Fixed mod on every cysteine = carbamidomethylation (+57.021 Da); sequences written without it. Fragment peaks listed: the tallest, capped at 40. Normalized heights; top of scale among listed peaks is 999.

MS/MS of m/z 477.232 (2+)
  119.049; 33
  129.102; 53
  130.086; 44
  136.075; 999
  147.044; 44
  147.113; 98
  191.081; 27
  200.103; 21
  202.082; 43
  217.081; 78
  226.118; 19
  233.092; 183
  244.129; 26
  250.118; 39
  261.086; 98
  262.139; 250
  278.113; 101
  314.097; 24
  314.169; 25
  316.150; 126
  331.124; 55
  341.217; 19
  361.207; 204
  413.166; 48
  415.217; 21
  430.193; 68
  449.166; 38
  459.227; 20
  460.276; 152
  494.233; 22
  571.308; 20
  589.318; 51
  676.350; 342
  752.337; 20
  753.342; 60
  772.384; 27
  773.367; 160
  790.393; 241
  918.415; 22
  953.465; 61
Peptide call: YNSEVVDK
Match confidence: firm
Elemental formula: C41H64N10O16
Monoisotopic mass: 952.4502 Da
Bond coverage: 7 of 7
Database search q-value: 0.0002
Observed mass: 952.449 Da
Order not fixed by the main ion series: none
Fragment annotation: imm. Y = 136.075, y6 = 676.350, y2 = 262.139, y7 = 790.393, y3 = 361.207, y7-NH3 = 773.367, y4 = 460.276, int. SEV = 316.150, b2 = 278.113, b2-NH3 = 261.086, y1 = 147.113, int. SE = 217.081, int. NSEV = 430.193, int. NSE = 331.124, y1-H2O = 129.102, y5 = 589.318, y1-NH3 = 130.086, int. NS = 202.082, a2 = 250.118, y7-H2O = 772.384, y2-H2O = 244.129, int. VVD = 314.169, int. SEVV = 415.217, y5-H2O = 571.308

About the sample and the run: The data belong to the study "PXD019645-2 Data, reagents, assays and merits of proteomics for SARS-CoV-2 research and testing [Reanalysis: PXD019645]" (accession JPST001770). The digesting enzyme was trypsin. Acquisition instrument: Orbitrap Fusion Lumos.